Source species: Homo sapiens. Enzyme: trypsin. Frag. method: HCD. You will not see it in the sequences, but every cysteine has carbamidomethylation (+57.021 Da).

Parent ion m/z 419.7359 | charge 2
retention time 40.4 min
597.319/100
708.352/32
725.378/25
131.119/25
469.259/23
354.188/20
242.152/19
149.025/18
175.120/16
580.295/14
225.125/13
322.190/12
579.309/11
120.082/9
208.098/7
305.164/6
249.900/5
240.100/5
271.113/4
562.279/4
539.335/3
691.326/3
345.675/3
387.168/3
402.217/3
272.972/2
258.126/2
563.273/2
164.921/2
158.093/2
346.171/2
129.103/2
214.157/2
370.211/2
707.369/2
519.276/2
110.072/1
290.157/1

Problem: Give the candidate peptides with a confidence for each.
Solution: LQQFFR [almost certain, 99%]

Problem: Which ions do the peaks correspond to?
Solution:
597.319  y4
708.352  y5-NH3
725.378  y5
469.259  y3
242.152  b2
175.120  y1
580.295  y4-NH3
225.125  b2-NH3
322.190  y2
579.309  y4-H2O
120.082  immonium F
305.164  y2-NH3
158.093  y1-NH3
214.157  a2
370.211  b3

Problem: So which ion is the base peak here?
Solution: Assignment for m/z 597.319: y4, i.e. the last 4 residues (QFFR), charge 1+.

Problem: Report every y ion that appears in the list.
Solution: y1, y2, y3, y4 and y5.